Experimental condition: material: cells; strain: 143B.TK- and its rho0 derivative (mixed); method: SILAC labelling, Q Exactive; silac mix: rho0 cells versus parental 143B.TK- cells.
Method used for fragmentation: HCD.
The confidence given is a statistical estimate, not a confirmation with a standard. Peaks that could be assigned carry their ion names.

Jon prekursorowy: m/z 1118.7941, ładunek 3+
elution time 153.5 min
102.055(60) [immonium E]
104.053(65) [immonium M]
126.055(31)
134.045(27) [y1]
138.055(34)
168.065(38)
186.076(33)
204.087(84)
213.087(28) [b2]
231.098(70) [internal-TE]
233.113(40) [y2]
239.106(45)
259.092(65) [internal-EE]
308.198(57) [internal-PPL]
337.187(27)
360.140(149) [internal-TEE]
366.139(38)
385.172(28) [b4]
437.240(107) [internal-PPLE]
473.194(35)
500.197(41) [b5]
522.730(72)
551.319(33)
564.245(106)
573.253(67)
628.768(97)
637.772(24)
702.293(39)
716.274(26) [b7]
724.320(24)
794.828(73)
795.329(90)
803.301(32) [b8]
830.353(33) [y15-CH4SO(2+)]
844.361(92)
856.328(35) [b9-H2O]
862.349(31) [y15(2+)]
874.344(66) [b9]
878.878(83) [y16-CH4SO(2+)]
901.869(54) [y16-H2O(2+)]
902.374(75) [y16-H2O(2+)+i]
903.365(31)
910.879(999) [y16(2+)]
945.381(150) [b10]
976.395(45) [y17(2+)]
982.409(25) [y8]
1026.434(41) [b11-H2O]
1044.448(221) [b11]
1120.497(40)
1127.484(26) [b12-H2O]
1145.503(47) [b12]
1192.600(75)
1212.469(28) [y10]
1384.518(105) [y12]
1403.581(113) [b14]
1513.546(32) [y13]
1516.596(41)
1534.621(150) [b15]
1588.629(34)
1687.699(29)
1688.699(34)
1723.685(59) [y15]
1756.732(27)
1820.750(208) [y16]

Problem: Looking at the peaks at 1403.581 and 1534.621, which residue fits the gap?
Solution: Difference 131.040, in line with methionine (M) (residue mass 131.040).

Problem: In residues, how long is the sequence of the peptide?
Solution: Peptide length = 31 residues.

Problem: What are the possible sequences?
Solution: DPTADDTSAAVTEEMPPLEGDDDTSRM[Oxidation]EEVD (98%)

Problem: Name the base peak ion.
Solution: At m/z 910.879: y16(2+), corresponding to the last 16 residues (PPLEGDDDTSRMEEVD), charge 2+.

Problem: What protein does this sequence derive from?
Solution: Heat shock protein HSP 90-alpha (HSP90AA1, P07900), residues 702 to 732.

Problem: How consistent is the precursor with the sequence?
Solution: Error +1.4 ppm vs. calculated m/z 1118.7926.

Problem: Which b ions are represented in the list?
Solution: b2, b4, b5, b7, b8, b9, b10, b11, b12, b14 and b15.